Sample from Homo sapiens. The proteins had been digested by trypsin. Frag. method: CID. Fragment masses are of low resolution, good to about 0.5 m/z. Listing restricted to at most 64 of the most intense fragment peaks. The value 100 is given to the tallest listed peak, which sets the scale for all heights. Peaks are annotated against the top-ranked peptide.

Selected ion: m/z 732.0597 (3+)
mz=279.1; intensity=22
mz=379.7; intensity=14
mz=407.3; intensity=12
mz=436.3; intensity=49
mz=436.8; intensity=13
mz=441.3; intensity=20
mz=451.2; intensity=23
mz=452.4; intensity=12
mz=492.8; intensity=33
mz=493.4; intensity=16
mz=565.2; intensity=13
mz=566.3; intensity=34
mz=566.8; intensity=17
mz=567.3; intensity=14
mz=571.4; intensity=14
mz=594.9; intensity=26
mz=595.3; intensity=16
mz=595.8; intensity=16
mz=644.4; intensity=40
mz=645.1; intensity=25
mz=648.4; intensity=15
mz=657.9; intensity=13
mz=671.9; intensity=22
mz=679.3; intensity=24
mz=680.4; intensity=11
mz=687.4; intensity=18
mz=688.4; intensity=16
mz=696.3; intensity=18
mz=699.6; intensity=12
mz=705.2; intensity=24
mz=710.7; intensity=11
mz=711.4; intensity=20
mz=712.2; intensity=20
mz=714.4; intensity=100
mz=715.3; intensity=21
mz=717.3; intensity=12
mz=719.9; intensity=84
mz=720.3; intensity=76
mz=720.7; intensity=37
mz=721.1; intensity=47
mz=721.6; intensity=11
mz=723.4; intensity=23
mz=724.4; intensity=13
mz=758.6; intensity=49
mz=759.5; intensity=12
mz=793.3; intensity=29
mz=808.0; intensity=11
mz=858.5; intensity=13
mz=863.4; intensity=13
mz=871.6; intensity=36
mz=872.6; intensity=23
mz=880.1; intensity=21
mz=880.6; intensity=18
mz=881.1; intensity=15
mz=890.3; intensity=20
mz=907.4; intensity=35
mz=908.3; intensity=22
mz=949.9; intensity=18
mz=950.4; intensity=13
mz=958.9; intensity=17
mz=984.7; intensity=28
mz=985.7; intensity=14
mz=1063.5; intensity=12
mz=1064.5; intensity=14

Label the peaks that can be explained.
436.3 y3 +TC[+57.0215]R, 565.2 y4 +E, 679.3 y5 +N, 793.3 y6 +N, 907.4 y7 +N, 1063.5 y9 +GV, 871.6 b6, 984.7 b7 +L, 566.3 b8 2+ +M[+15.9949], 594.9 b9 2+ +G, 644.4 b10 2+ +V, 758.6 b12 2+ +NN, 880.1 b14 2+ +NE, 890.3 y7-NH3, 680.4 y5 M+1, 872.6 b6 M+1, 908.3 y7 M+1, 985.7 b7 M+1

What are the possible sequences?
[+304.2071]-GVLIALLM[+15.9949]GVNNNETC[+57.0215]R (prob. 0.99)